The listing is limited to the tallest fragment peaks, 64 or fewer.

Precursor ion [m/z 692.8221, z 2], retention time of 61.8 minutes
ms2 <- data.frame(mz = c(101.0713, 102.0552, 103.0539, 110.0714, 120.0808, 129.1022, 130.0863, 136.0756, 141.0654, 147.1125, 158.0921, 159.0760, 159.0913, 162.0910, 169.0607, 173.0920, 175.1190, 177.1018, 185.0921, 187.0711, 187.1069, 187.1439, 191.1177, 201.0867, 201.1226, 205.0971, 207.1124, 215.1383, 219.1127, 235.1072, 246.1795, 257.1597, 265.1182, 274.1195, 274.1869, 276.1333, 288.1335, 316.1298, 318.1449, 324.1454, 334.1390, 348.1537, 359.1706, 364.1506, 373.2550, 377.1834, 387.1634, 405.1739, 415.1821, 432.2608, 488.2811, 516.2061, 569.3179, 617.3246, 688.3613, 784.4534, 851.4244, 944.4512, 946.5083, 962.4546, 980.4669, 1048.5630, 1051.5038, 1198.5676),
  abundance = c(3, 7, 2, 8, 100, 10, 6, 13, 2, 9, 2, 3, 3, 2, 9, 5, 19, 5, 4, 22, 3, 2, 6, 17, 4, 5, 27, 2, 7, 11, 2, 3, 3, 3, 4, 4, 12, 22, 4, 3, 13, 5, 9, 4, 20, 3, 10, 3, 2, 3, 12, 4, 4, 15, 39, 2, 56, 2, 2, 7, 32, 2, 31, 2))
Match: EGFAEYAEDVVR (prob. 99%)
Mods: none
Calculated monoisotopic mass: 1383.6307 Da
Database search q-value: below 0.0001
Protein match: FI07923p (Karybeta3, Q9VN44)
Residues: 695-706
Protein's organism: Drosophila melanogaster
Order not shown by the fragments: E1-G2
Ions assigned: 102.0552: a1; 120.0808: imm. F; 136.0756: imm. Y; 158.0921: y1-NH3; 159.0760: a2; 169.0607: b2-H2O; 173.0920: internal AE-CO; 175.1190: y1; 177.1018: internal GF-CO; 187.0711: b2; 191.1177: internal FA-CO; 201.0867: internal AE; 205.0971: internal GF; 207.1124: internal YA-CO; 219.1127: internal FA; 235.1072: internal YA; 257.1597: y2-NH3; 274.1869: y2; 276.1333: internal GFA; 316.1298: b3-H2O; 334.1390: b3; 348.1537: internal FAE; 364.1506: internal AEY; 373.2550: y3; 377.1834: a4; 387.1634: b4-H2O; 405.1739: b4; 415.1821: internal AEDV; 488.2811: y4; 516.2061: b5-H2O; 617.3246: y5; 688.3613: y6; 851.4244: y7; 962.4546: y8-H2O; 980.4669: y8; 1051.5038: y9; 1198.5676: y10

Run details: The sample derives from Drosophila melanogaster. Proteins were subjected to digestion with trypsin. The peptide ions were fragmented by HCD; the mass spectrometer was Q Exactive.